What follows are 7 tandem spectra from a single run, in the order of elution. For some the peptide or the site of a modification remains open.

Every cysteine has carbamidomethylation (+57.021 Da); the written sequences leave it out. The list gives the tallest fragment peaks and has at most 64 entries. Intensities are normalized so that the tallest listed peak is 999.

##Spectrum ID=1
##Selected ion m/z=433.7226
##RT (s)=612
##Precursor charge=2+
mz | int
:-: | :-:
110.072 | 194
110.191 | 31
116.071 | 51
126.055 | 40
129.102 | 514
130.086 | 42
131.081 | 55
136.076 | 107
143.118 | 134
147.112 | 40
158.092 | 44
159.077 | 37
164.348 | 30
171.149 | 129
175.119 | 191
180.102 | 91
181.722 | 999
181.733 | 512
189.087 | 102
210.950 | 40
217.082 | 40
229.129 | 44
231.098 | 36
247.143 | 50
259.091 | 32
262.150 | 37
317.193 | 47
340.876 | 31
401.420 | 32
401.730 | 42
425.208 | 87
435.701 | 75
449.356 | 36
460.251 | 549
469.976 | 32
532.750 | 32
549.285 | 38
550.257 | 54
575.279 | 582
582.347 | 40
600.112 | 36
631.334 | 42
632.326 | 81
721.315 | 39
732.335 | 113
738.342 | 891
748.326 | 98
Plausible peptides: {"KYDE[Methyl]AAR": 0.65, "KYEEAAR": 0.25}
Peaks accounted for for the leading candidate: 136.08 imm Y, 158.09 y1-NH3, 175.12 y1, 229.13 y2-NH3, 317.19 y3, 425.21 p-NH3 2+, 460.25 y4, 575.28 y5, 721.32 y6-NH3, 738.34 y6

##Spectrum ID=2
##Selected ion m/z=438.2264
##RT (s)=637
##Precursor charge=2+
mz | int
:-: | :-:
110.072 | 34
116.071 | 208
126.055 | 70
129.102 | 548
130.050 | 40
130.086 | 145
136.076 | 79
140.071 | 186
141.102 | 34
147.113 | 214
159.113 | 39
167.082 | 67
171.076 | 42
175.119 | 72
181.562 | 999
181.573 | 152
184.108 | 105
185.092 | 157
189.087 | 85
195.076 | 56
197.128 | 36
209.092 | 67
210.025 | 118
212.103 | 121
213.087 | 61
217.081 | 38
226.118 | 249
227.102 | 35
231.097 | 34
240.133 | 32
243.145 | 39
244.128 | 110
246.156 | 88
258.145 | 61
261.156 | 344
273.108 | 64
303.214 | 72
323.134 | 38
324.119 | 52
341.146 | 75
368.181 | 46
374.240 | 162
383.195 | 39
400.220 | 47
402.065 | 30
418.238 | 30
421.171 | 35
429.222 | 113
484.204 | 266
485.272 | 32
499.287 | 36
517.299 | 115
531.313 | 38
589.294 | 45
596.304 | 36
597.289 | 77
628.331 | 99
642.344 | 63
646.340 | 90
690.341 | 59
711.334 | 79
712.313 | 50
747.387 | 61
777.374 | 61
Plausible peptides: {"QTEE[Methyl]LNK": 0.90}
Monoisotopic mass: 874.4396 Da | Cleavages seen: 6 of 6
Peaks accounted for: 129.10 y1-H2O, 130.09 y1-NH3, 147.11 y1, 212.10 b2-H2O, 213.09 b2-NH3, 243.15 y2-H2O, 244.13 y2-NH3, 261.16 y2, 341.15 b3-H2O, 374.24 y3, 429.22 p-H2O 2+, 484.20 b4-H2O, 499.29 y4-H2O, 517.30 y4, 597.29 b5-H2O, 628.33 y5-H2O, 646.34 y5, 711.33 b6-H2O, 712.31 b6-NH3, 747.39 y6

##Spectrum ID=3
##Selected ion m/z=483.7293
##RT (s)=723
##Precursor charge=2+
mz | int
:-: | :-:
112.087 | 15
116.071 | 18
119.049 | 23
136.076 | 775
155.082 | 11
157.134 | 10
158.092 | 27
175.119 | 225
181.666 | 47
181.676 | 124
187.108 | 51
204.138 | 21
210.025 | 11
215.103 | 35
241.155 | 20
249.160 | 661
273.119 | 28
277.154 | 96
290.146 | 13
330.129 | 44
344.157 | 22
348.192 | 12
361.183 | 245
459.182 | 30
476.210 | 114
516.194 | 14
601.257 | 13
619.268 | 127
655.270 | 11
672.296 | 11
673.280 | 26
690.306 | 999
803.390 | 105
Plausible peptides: {"YIAE[Methyl]DADR": 0.90}
Monoisotopic mass: 965.4454 Da | Cleavages seen: 7 of 7
Peaks accounted for: 112.09 imm R-NH3, 136.08 imm Y, 158.09 y1-NH3, 175.12 y1, 187.11 int AE[Methyl]-CO, 215.10 int AE[Methyl], 249.16 a2, 273.12 y2-NH3, 277.15 b2, 290.15 y2, 330.13 int AE[Methyl]D, 344.16 y3-NH3, 348.19 b3, 361.18 y3, 459.18 y4-NH3, 476.21 y4, 601.26 y5-H2O, 619.27 y5, 672.30 y6-H2O, 673.28 y6-NH3, 690.31 y6, 803.39 y7

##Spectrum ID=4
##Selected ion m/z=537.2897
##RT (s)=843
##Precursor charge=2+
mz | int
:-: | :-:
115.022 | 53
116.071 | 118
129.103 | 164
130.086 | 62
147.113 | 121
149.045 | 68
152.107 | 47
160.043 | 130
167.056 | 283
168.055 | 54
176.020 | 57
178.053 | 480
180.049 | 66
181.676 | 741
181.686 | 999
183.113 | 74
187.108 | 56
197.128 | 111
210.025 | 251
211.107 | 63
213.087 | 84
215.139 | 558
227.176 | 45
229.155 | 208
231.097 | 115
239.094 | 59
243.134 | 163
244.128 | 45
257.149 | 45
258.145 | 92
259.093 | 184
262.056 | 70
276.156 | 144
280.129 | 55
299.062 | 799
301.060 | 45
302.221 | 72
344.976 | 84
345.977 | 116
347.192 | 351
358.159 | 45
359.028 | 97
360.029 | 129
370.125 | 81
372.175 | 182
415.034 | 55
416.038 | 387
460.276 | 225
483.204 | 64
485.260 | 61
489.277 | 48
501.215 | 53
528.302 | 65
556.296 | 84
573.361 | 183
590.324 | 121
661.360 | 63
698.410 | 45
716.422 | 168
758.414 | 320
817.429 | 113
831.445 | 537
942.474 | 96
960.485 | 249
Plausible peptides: {"LEDE[Methyl]LLAEK": 0.90}
Monoisotopic mass: 1072.5652 Da | Cleavages seen: 8 of 8
Peaks accounted for: 129.10 y1-H2O, 130.09 y1-NH3, 147.11 y1, 215.14 a2, 243.13 b2, 258.15 y2-H2O, 276.16 y2, 347.19 y3, 358.16 b3, 372.18 int DE[Methyl]L, 460.28 y4, 483.20 b4-H2O, 485.26 int DE[Methyl]LL, 501.22 b4, 573.36 y5, 698.41 y6-H2O, 716.42 y6, 831.45 y7, 942.47 y8-H2O, 960.49 y8

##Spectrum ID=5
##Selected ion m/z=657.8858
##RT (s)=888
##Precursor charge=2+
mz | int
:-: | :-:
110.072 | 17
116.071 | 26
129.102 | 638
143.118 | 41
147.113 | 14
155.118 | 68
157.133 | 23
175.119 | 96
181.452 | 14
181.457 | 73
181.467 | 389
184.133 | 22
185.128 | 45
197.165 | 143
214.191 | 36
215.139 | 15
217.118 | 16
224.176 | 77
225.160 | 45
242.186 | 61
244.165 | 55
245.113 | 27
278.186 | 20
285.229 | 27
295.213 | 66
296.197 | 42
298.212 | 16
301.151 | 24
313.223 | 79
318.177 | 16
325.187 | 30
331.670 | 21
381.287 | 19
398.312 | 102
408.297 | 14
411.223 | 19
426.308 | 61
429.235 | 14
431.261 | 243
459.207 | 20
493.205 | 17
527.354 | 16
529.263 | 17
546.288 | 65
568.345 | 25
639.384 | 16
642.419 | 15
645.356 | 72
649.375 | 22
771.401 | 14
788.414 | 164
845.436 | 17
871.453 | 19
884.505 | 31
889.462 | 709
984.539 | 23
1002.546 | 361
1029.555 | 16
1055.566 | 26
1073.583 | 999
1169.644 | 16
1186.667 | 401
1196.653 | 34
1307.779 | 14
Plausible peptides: {"KLAITE[Methyl]VDLE[Methyl]R": 0.90}
Monoisotopic mass: 1313.7555 Da | Cleavages seen: 10 of 10
Peaks accounted for: 157.13 int LA-CO, 175.12 y1, 185.13 int LA, 214.19 a2, 215.14 int IT, 217.12 int TE[Methyl]-CO, 224.18 b2-H2O, 225.16 b2-NH3, 242.19 b2, 245.11 int TE[Methyl], 285.23 a3, 295.21 b3-H2O, 296.20 b3-NH3, 298.21 int LAI, 301.15 y2-NH3, 313.22 b3, 318.18 y2, 398.31 a4, 408.30 b4-H2O, 426.31 b4, 429.24 int AITE[Methyl], 431.26 y3, 459.21 int TE[Methyl]VD, 527.35 b5, 529.26 y4-NH3, 546.29 y4, 645.36 y5, 649.38 p-NH3 2+, 788.41 y6, 871.45 y7-H2O, 884.51 b8, 889.46 y7, 984.54 y8-H2O, 1002.55 y8, 1055.57 y9-H2O, 1073.58 y9, 1169.64 y10-NH3, 1186.67 y10

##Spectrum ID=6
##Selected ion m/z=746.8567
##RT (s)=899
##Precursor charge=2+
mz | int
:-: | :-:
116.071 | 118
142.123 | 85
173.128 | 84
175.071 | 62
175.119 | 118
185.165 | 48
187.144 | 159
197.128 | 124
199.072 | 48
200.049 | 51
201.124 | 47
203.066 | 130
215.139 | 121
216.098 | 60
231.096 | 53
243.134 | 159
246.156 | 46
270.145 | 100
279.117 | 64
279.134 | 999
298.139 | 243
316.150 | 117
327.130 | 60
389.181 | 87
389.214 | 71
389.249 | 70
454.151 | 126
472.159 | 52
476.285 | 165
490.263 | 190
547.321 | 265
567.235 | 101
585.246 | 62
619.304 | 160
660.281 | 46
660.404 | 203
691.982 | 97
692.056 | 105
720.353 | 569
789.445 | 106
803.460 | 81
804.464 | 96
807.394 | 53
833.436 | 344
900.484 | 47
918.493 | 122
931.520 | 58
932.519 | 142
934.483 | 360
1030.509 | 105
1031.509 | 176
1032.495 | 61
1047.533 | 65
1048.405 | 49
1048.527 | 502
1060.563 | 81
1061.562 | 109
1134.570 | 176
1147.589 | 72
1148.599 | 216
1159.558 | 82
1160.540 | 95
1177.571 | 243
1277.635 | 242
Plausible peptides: {"DSLENTLTETE[Methyl]AR": 0.90}
Monoisotopic mass: 1491.7053 Da | Cleavages seen: 11 of 12
Peaks accounted for: 175.07 a2, 175.12 y1, 203.07 b2, 246.16 y2, 298.14 b3-H2O, 316.15 b3, 389.21 y3, 490.26 y4, 619.30 y5, 660.28 b6, 720.35 y6, 833.44 y7, 934.48 y8, 1030.51 y9-H2O, 1031.51 y9-NH3, 1048.53 y9, 1159.56 y10-H2O, 1160.54 y10-NH3, 1177.57 y10

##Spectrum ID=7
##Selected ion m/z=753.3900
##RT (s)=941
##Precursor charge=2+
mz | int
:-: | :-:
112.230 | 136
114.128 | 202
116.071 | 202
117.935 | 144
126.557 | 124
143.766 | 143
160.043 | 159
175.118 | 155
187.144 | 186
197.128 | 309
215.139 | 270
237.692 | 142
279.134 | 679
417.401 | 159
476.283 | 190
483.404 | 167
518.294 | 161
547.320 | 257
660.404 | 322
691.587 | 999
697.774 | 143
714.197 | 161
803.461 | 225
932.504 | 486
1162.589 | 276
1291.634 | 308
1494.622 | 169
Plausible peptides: none found

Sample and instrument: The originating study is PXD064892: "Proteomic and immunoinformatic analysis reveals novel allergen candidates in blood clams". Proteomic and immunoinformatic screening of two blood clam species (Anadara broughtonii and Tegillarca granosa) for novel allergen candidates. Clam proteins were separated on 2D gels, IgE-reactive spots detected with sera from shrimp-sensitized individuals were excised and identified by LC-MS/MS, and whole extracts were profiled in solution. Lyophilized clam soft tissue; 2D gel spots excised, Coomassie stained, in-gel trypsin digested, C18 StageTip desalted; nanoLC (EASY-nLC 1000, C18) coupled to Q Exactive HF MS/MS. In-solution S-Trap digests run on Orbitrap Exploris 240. Protease used: trypsin. Instrument: Orbitrap Exploris 240.